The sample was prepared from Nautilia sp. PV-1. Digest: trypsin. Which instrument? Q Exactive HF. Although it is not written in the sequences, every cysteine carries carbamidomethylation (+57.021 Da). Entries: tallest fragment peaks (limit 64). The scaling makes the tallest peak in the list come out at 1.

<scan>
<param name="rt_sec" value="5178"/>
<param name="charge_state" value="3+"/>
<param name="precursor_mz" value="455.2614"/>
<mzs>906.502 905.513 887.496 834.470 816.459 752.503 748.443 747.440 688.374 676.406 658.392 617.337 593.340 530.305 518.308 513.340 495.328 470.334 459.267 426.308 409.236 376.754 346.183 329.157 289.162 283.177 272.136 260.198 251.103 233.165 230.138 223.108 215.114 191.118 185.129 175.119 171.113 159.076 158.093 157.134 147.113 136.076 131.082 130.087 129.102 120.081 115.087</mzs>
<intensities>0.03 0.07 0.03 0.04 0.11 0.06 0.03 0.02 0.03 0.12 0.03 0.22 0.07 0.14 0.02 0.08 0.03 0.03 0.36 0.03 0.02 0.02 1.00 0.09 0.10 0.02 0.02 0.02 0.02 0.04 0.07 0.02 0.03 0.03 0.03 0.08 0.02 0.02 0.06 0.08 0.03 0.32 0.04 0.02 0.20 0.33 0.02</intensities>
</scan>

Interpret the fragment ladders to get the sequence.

Taking the precursor at m/z 455.2614 with its charge of 3+, we get a neutral mass of 1362.762 Da.

y ions, from the C-terminus, starting at water plus a proton (19.018):
y1 175.119: +156.101 = R
y? 289.162: +114.043 = perhaps N, or G + G
y? 346.183: +57.021 = G
y? 459.267: +113.084 = L/I
y? 530.305: +71.038 = A
y? 617.337: +87.032 = S
y? 688.374: +71.037 = A
Subtract the last y ion from the whole peptide (MH+): 675.40 = residues not identified by this step

From the N-terminus, the b series, with one proton (1.007) as its origin:
b? 426.308: +425.301 = residues not identified by this step
b? 513.340: +87.032 = S
b? 676.406: +163.066 = Y
b? 747.440: +71.034 = A
b? 834.470: +87.030 = S
b? 905.513: +71.043 = A

These singly charged ions give only part of the sequence: [425.301 Da]SYASALG[114.043 Da]R. Mass does not tell L from I, so L stands for either.

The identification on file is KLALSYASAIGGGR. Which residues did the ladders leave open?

The gap of 425.301 is KLAL, calculated 425.300.
The gap of 114.043 is GG, calculated 114.043.
The peptide's calculated mass is 1362.762 Da.

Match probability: 0.99
Assignments:
y1 +R	175.12
y3 +GG	289.16
y4 +G	346.18
y5 +I	459.27
y5^2	230.14
y6 +A	530.31
y7 +S	617.34
y8 +A	688.37
b4	426.31
b5 +S	513.34
b6 +Y	676.41
b7 +A	747.44
b8 +S	834.47
b9 +A	905.51
y1-17	158.09
y2-17	215.11
y3-17	272.14
y4-17	329.16
b5-18	495.33
b6-18	658.39
b8-18	816.46
b9-18	887.50
int(AS-28)	131.08
int(LA-28)	157.13
int(AS)	159.08
int(IG)	171.11
int(LA)	185.13
int(SY-28)	223.11
int(SY)	251.10
imm Y	136.08